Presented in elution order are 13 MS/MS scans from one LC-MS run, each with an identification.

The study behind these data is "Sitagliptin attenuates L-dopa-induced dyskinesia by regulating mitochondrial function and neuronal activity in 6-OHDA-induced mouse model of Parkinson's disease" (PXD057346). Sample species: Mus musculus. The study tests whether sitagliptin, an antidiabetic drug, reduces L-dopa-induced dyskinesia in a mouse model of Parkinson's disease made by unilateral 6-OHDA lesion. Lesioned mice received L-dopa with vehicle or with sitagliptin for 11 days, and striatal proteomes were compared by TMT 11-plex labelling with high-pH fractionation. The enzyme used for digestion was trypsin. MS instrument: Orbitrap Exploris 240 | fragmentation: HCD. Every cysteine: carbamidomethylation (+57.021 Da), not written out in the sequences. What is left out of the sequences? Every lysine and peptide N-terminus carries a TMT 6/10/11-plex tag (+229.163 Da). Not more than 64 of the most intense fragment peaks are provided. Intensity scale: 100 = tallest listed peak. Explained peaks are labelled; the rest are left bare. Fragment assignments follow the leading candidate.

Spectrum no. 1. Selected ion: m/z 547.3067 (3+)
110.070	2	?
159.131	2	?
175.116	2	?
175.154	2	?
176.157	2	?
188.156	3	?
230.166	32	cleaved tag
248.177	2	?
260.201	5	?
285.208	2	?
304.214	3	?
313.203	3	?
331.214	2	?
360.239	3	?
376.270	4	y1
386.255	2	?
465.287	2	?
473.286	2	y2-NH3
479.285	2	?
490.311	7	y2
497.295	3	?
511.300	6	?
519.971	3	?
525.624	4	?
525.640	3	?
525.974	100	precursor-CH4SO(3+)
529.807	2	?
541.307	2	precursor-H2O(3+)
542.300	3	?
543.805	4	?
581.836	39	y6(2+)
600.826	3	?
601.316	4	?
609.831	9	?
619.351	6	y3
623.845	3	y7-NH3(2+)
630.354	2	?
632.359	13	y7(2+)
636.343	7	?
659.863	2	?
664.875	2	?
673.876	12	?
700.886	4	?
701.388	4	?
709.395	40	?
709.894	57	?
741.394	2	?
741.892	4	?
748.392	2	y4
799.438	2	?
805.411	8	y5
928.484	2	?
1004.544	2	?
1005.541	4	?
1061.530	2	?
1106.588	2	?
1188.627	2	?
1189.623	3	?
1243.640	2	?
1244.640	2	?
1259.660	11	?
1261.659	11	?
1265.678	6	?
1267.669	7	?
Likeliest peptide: M(ox)TKGEENK
Probability correct: 99%

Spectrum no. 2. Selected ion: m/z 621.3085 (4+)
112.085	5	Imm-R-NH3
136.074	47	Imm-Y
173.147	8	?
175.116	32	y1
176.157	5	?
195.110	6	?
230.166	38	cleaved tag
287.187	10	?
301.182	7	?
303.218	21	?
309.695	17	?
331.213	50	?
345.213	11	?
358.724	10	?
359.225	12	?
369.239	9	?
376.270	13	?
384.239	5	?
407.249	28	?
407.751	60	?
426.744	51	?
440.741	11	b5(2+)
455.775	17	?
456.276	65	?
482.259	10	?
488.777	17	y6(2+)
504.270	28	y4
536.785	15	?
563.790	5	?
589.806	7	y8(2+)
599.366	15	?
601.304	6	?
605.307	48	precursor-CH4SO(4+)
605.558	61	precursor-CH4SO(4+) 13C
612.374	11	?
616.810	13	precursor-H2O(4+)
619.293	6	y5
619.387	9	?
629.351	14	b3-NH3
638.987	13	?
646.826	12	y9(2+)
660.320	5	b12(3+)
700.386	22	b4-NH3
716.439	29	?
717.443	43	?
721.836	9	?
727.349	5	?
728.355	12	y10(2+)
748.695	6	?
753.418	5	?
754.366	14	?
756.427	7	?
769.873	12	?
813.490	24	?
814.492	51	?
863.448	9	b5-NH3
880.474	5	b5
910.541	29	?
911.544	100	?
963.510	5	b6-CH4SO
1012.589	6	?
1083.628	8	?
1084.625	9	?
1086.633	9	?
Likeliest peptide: RPYAYM(ox)YNSDKDTVER
Probability correct: 99%
Likely also present: TPPPGSVK, charge 2, m/z 620.88; its peaks: y1 376.270, y4 619.387, y5 716.439, y6 813.490, y7 910.541

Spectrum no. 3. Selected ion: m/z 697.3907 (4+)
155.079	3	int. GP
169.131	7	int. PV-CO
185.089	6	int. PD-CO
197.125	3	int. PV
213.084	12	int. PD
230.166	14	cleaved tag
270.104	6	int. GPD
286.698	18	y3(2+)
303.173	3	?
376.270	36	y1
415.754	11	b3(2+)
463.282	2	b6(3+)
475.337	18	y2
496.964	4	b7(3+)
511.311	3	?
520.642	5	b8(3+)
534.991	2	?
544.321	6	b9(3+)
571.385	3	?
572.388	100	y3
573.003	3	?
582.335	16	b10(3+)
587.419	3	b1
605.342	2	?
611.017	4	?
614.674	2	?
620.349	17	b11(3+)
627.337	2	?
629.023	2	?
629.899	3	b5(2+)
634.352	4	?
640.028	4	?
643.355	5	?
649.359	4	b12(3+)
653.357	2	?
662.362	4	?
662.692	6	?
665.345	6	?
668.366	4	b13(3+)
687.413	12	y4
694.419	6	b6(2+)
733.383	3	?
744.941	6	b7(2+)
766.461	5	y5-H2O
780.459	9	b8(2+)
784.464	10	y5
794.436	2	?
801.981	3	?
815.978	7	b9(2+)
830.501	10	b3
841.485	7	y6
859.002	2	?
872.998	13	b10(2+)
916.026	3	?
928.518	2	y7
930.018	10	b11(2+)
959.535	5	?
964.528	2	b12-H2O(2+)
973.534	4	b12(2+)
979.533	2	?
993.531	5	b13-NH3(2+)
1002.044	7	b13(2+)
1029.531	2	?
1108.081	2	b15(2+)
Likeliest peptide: KQDAKETAANNSGPDPVK
Probability correct: 99%

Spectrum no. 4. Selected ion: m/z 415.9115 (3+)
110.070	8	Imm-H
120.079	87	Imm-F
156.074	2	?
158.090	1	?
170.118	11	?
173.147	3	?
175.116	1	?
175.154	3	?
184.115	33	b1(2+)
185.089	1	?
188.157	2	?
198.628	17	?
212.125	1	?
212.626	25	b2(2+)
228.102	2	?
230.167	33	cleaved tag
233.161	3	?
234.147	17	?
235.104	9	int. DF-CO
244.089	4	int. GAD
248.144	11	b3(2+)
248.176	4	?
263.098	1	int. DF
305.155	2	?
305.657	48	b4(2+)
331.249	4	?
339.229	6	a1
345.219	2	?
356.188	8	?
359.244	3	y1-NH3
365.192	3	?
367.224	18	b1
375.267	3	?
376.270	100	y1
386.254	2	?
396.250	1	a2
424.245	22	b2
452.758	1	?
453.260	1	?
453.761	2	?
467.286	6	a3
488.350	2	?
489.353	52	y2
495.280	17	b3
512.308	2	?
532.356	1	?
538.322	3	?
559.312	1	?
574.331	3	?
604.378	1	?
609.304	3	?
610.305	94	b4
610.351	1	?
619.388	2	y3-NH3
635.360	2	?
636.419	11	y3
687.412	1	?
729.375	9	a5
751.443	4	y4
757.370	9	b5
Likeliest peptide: HGADFLK
Probability correct: 99%

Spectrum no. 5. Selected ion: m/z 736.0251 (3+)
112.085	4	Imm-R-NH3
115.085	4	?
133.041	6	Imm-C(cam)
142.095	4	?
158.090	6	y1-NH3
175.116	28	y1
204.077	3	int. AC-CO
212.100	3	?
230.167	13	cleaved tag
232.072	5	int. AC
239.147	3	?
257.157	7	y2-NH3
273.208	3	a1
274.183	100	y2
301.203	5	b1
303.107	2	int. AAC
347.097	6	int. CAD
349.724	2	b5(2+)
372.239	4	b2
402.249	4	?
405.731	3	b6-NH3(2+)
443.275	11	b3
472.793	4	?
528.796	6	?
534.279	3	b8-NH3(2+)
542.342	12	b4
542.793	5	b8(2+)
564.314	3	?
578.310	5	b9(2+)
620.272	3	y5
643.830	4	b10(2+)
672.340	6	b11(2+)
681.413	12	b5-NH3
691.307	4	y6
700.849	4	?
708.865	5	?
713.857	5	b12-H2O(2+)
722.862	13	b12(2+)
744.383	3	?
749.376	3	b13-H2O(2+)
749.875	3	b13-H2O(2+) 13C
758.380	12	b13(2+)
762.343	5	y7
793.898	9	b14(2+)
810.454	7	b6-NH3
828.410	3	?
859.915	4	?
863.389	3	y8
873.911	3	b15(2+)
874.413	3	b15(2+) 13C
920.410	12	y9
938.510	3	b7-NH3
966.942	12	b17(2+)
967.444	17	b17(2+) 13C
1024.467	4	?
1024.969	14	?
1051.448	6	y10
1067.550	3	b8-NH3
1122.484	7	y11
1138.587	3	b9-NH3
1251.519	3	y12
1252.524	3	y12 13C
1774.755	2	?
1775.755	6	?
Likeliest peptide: AAAVREQEAMGTAACADVR
Probability correct: 99%

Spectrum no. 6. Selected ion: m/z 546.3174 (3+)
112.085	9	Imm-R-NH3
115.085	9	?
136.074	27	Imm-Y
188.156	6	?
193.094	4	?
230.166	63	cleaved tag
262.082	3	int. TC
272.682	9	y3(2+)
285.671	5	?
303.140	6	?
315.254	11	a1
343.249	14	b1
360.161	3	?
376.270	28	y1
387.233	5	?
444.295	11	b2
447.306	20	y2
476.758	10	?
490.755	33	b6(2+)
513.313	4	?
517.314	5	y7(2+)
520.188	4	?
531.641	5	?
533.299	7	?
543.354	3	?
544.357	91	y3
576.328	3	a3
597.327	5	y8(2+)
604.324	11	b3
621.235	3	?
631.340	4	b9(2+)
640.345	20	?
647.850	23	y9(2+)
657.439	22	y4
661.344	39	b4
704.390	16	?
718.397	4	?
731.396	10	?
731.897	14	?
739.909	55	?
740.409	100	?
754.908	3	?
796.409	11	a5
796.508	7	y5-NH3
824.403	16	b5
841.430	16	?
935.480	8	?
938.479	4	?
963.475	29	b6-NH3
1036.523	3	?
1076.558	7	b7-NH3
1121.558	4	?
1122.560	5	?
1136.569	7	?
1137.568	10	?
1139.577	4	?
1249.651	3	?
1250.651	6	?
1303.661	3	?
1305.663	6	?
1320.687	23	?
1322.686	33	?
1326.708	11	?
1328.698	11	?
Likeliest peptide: ITCGYRLPAK
Probability correct: 99%

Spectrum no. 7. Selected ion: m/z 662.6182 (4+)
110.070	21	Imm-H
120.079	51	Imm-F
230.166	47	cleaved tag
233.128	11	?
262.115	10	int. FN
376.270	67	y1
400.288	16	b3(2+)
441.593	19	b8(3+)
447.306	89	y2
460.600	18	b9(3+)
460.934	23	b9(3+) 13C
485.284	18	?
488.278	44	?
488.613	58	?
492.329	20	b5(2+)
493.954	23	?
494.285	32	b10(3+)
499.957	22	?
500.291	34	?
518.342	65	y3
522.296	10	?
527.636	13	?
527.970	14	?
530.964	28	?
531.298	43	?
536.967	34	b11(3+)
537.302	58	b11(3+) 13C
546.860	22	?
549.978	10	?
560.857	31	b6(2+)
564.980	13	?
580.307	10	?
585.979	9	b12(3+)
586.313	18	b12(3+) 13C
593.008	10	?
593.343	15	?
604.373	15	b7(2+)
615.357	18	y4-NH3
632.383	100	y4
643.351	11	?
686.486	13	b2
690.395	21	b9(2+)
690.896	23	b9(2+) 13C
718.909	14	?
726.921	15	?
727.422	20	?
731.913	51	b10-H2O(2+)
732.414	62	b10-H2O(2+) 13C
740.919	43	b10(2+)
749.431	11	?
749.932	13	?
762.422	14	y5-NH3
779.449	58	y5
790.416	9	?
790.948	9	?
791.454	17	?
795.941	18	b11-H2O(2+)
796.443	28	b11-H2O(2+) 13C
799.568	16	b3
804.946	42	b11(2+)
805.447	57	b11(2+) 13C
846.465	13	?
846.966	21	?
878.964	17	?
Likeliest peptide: VKLPSHSDGTQM(ox)IFNAAK
Probability correct: 99%

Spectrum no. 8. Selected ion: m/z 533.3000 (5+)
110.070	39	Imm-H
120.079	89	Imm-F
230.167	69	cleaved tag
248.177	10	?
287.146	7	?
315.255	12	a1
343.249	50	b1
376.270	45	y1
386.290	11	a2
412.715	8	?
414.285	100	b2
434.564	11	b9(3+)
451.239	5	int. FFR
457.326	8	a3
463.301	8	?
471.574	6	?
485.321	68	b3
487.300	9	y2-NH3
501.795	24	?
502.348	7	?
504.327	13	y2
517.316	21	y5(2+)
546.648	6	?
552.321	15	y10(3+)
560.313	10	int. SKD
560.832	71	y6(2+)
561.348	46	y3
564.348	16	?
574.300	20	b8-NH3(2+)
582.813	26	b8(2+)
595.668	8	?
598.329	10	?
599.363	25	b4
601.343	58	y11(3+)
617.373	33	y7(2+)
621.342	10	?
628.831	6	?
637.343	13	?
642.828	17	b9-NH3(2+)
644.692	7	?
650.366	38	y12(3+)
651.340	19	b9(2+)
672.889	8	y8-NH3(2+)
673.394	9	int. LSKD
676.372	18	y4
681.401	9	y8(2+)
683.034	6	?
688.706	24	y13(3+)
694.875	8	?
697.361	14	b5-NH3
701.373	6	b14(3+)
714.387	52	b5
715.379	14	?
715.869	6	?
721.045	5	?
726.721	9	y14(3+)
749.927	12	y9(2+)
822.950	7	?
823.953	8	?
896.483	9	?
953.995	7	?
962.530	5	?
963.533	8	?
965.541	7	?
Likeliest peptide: LAANDFFRHQLSKDGQK
Probability correct: 99%

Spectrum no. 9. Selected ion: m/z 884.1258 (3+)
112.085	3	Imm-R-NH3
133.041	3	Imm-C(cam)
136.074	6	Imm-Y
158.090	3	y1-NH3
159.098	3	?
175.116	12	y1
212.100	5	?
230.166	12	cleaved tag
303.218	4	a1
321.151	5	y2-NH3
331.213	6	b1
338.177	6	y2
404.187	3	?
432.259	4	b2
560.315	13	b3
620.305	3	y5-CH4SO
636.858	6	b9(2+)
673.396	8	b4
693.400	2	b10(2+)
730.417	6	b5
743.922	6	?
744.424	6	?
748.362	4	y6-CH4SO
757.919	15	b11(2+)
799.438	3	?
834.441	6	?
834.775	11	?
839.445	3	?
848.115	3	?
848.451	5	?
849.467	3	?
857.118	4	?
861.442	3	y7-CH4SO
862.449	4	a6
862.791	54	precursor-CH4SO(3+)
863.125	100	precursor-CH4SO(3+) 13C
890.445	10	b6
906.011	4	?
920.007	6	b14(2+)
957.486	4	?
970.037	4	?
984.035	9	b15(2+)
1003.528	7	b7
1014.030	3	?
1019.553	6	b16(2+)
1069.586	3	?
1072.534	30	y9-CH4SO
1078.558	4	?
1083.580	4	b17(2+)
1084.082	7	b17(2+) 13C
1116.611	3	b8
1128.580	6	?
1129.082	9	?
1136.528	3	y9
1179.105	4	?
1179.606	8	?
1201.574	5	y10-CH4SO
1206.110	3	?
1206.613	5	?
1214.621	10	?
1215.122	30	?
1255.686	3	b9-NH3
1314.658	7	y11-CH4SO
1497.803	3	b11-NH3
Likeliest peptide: TTQIGCLLRLEPNLQAQM(ox)YR
Probability correct: 99%

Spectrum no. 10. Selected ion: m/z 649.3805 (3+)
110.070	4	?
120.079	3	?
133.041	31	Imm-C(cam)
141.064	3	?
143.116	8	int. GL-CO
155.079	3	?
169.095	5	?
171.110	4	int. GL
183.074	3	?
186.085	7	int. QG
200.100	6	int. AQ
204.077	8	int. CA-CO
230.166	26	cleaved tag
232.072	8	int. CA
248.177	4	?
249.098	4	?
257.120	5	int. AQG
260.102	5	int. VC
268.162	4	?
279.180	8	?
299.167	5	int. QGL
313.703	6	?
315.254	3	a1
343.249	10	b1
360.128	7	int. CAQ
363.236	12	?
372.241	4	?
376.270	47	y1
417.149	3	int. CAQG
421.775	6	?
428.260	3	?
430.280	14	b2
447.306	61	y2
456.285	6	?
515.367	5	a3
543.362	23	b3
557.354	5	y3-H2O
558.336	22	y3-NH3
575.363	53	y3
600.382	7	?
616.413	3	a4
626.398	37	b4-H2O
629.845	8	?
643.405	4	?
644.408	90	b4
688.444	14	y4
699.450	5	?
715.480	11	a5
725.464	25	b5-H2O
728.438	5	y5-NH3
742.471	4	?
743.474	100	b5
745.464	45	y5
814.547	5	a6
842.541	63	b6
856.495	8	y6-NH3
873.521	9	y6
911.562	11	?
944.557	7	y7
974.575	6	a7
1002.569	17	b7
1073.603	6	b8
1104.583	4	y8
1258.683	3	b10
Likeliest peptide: ISITVVCAQGLQAK
Probability correct: 99%

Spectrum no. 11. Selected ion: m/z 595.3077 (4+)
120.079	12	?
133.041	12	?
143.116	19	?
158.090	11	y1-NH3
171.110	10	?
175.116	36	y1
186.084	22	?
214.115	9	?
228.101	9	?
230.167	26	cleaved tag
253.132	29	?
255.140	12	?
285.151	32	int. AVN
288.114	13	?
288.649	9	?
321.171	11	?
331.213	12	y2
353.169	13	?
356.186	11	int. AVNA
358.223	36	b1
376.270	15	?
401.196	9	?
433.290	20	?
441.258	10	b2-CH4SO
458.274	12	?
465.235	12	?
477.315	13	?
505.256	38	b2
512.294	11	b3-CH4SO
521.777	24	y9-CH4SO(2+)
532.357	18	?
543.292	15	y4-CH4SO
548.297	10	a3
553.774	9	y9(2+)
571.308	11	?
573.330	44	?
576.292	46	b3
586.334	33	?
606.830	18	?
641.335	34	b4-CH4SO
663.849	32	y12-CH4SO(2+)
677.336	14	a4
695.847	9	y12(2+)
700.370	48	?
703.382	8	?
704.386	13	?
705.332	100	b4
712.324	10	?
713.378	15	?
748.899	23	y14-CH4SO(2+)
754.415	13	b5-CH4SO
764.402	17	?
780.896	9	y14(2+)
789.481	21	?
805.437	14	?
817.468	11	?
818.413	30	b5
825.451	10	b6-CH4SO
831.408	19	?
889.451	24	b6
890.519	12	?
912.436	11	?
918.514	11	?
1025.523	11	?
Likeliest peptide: QM(ox)AEIAVNAVLTVADM(ox)ERR
Probability correct: 99%

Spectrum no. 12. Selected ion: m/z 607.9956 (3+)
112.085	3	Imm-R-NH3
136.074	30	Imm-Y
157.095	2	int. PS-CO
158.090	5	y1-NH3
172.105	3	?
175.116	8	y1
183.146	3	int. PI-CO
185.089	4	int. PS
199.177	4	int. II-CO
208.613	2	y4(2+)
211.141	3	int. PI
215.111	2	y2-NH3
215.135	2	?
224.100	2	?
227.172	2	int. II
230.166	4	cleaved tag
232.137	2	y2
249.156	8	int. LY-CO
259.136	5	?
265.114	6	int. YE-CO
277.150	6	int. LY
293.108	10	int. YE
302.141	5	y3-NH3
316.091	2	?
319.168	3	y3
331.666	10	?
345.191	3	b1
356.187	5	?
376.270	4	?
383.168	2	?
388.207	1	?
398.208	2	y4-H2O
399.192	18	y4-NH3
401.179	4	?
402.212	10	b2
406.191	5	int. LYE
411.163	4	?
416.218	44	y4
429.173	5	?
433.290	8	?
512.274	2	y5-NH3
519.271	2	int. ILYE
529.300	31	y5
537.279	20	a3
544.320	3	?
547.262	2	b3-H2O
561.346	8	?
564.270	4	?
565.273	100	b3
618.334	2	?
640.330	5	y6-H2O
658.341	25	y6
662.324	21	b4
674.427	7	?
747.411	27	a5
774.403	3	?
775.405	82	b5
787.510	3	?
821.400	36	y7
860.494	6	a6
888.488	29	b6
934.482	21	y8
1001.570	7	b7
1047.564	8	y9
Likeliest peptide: DGYPIILYEIPSGR
Probability correct: 99%

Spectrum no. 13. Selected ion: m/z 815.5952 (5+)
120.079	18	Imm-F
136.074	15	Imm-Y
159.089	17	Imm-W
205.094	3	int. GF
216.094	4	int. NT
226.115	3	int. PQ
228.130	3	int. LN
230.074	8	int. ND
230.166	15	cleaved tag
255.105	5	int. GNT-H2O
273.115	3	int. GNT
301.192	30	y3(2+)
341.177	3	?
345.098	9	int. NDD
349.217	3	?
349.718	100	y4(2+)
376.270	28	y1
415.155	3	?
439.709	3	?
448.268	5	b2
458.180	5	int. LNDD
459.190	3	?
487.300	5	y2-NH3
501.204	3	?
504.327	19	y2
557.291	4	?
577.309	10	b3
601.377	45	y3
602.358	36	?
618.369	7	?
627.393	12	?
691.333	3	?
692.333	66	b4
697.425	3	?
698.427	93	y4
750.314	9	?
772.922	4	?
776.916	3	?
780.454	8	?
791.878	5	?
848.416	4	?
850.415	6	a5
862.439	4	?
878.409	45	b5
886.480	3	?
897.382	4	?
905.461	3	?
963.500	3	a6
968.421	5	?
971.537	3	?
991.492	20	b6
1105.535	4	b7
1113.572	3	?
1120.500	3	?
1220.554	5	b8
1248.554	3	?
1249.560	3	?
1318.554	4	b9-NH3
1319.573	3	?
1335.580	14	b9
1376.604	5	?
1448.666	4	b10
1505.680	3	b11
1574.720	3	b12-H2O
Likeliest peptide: AFEDWLNDDLGSYQGAQENRYVGFGNTVPPQK
Probability correct: 90%